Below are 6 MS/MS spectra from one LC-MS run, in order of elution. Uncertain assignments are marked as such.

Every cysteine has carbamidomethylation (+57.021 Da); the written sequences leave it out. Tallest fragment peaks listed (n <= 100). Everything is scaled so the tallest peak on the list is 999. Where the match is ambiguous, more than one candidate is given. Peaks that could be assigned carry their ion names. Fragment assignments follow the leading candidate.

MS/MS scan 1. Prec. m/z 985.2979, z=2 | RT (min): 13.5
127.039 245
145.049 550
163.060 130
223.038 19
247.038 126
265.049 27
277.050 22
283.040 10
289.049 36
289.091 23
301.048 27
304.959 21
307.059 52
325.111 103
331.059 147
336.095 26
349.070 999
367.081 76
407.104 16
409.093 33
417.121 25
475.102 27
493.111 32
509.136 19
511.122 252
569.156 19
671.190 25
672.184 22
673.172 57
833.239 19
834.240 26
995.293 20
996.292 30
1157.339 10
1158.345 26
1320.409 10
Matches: none found

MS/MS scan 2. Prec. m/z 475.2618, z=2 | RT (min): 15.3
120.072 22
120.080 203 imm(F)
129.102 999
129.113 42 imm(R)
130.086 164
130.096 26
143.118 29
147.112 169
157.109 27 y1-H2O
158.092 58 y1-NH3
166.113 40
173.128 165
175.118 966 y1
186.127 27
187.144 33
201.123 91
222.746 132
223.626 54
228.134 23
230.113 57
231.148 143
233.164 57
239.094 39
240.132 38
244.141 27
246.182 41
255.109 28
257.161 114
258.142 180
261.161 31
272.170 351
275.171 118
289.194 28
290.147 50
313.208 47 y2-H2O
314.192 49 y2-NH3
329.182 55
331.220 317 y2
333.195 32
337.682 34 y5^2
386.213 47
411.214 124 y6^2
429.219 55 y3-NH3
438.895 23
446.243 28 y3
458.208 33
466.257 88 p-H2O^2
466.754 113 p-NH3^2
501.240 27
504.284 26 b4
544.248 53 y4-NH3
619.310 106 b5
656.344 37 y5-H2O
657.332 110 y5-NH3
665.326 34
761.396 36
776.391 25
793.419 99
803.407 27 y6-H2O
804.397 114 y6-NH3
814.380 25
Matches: {"KFIDDRR": 0.90}

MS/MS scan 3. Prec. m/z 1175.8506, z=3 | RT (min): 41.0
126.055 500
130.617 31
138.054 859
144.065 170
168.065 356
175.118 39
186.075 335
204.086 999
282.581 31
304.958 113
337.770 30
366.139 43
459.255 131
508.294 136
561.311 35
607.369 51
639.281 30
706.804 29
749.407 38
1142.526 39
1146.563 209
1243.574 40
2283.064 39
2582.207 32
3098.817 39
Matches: not identified

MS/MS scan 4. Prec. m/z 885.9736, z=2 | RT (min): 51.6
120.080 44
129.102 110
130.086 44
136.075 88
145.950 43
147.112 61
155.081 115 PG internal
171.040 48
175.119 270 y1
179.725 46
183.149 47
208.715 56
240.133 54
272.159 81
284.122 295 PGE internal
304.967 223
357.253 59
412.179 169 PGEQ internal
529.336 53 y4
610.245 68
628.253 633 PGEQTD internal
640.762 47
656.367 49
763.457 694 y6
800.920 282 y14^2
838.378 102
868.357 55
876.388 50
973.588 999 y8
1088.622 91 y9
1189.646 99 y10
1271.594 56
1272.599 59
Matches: {"VAPGEQTDPIPHQLLR": 0.90}

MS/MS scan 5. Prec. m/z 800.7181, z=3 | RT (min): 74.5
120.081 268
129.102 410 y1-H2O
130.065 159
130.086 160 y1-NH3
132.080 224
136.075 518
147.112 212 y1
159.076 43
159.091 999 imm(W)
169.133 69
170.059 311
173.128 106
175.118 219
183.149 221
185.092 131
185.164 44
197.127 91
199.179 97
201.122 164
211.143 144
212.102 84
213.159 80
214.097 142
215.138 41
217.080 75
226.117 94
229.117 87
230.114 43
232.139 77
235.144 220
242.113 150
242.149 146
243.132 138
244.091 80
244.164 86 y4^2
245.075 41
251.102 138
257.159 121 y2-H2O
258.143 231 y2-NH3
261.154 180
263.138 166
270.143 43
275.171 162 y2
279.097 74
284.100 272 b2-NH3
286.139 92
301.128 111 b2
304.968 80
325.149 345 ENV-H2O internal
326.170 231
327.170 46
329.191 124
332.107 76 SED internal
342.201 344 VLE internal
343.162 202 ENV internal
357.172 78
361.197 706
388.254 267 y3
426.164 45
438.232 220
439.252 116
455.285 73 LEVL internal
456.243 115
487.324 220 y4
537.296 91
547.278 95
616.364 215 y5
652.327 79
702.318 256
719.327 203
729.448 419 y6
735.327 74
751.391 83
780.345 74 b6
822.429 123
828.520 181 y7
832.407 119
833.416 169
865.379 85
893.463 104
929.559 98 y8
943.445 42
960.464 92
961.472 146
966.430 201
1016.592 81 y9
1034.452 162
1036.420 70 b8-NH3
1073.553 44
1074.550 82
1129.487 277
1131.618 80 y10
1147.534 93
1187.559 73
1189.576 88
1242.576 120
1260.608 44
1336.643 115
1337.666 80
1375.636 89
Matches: {"WNENVHCLSEDSTVLEVLQK": 0.99}

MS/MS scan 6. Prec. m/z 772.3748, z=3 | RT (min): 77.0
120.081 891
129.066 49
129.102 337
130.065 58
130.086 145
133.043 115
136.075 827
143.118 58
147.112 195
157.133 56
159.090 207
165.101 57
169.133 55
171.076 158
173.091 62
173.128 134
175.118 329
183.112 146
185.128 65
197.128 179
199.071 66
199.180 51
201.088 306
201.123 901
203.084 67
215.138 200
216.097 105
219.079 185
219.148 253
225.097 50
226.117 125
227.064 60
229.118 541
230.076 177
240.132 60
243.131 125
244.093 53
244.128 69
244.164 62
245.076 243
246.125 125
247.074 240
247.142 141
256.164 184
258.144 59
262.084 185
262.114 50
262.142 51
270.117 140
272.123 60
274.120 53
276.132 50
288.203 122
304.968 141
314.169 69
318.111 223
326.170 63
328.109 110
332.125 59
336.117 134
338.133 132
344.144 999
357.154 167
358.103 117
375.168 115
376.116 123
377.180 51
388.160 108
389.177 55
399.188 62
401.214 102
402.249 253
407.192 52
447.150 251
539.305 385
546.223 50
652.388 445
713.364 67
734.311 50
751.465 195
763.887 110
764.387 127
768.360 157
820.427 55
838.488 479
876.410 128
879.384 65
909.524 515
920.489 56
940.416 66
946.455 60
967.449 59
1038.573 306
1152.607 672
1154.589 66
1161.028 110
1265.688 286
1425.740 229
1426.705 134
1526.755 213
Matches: no peptide assigned

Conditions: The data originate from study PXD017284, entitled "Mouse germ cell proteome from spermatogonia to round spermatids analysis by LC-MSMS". Sample species: Mus musculus. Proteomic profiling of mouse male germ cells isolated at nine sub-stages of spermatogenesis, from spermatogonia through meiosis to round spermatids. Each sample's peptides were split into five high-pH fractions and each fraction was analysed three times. Proteins were subjected to digestion with trypsin. Tandem mass spectra were obtained on Q Exactive HF by means of HCD fragmentation.